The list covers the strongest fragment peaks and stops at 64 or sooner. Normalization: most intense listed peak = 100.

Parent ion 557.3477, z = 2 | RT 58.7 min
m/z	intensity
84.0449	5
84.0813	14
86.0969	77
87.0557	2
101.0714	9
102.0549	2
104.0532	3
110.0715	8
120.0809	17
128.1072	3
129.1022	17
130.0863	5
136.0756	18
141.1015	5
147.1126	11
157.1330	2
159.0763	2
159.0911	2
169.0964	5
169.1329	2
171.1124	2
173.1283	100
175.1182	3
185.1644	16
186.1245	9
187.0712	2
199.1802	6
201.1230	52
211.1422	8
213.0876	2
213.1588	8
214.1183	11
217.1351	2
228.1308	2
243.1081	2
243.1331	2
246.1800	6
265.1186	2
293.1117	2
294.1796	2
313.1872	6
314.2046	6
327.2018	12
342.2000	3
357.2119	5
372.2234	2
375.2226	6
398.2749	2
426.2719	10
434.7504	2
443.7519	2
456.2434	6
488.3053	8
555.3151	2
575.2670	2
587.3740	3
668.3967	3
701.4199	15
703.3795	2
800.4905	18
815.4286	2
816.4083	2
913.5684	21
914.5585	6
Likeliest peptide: TVIVNVIEVK (near certain, 99%)
PTMs: none
Elemental formula: C51H92N12O15
Calculated monoisotopic mass: 1112.6805 Da
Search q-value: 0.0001
Measured neutral mass: 1112.681 Da
Stretches of unproven order: T1-V2
Fragment assignments:
  147.1126 y(1)
  246.1800 y(2)
  375.2226 y(3)
  488.3053 y(4)
  587.3740 y(5)
  701.4199 y(6)
  800.4905 y(7)
  913.5684 y(8)
  201.1230 b(2)
  314.2046 b(3)
  129.1022 y(1)-18
  130.0863 y(1)-17
  357.2119 y(3)-18
  173.1283 a(2)
  185.1644 internal VI-28
  186.1245 internal VN-28
  213.1588 internal VI
  214.1183 internal VN
  243.1331 internal IE
  313.1872 internal VNV
  327.2018 internal IVN
  342.2000 internal VIE
  426.2719 internal VIVN
  456.2434 internal NVIE
  84.0449 immonium E-18
  84.0813 immonium K-17
  86.0969 immonium L/I
  87.0557 immonium N
  102.0549 immonium E

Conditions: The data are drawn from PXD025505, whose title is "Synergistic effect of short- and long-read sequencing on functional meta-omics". The sample: organism: human gut metagenome; material: feces; clinical group: healthy; extract: protein fraction from sequential DNA/RNA/protein extraction, in-gel tryptic digest. Digestion protease: trypsin. Acquisition instrument: Q Exactive HF.